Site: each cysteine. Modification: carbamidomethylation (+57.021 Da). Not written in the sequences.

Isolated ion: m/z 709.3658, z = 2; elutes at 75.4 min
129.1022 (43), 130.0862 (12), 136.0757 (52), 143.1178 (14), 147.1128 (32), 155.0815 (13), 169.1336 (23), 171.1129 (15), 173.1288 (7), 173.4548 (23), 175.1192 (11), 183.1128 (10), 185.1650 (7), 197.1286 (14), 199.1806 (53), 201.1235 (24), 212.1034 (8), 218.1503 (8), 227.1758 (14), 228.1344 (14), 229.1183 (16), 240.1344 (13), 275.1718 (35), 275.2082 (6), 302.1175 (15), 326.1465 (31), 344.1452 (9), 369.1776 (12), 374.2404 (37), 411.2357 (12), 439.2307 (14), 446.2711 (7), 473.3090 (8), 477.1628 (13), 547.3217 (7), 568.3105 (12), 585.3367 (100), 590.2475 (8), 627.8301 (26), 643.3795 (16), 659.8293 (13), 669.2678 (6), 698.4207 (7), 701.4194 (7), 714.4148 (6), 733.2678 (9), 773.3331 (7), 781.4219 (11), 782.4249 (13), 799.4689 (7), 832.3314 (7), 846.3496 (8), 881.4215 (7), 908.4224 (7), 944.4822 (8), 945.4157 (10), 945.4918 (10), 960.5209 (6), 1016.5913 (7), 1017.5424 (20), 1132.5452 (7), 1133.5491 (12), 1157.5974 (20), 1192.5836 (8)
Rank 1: VPGM(+15.99)GGAMDLVVGAK [confident, 99%]
Modified residues: oxidation on M4
Molecular formula: C60H104N16O19S2
Calculated mass: 1416.7105 Da
From protein: 3-oxoacid CoA-transferase, B subunit (dxnH2, D5RCS1)
Protein positions: 126-140
Protein's organism: Fusobacterium nucleatum
Precursor neutral mass: 1416.717 Da
Order taken from the database: G3-M4, G6-M8
Assigned peaks:
129.1022 43 y1-18
130.0862 12 y1-17
136.0757 52 none
143.1178 14 none
147.1128 32 y1
155.0815 13 none
169.1336 23 a2
171.1129 15 none
173.1288 7 none
173.4548 23 none
175.1192 11 none
183.1128 10 none
185.1650 7 none
197.1286 14 b2
199.1806 53 none
201.1235 24 y2-17
212.1034 8 none
218.1503 8 y2
227.1758 14 none
228.1344 14 int(VGA)
229.1183 16 none
240.1344 13 none
275.1718 35 y3
275.2082 6 none
302.1175 15 int(PGM(+15.99))
326.1465 31 none
344.1452 9 none
369.1776 12 none
374.2404 37 y4
411.2357 12 none
439.2307 14 none
446.2711 7 none
473.3090 8 y5
477.1628 13 none
547.3217 7 none
568.3105 12 none
585.3367 100 none
590.2475 8 none
627.8301 26 y14-64^2
643.3795 16 none
659.8293 13 y14^2
669.2678 6 none
698.4207 7 none
701.4194 7 y7
714.4148 6 none
733.2678 9 none
773.3331 7 none
781.4219 11 none
782.4249 13 none
799.4689 7 none
832.3314 7 b9
846.3496 8 none
881.4215 7 b10-64
908.4224 7 none
944.4822 8 none
945.4157 10 b10
945.4918 10 none
960.5209 6 y10
1016.5913 7 none
1017.5424 20 y11
1132.5452 7 none
1133.5491 12 none
1157.5974 20 y13-64
1192.5836 8 none

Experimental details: The sample originates from Fusobacterium nucleatum subsp. nucleatum ATCC 23726. Sample details: strain: ATCC 23726; material: cells; genome: NZ_CP028109.1. Cleavage enzyme: trypsin. Measured on Orbitrap Fusion (HCD).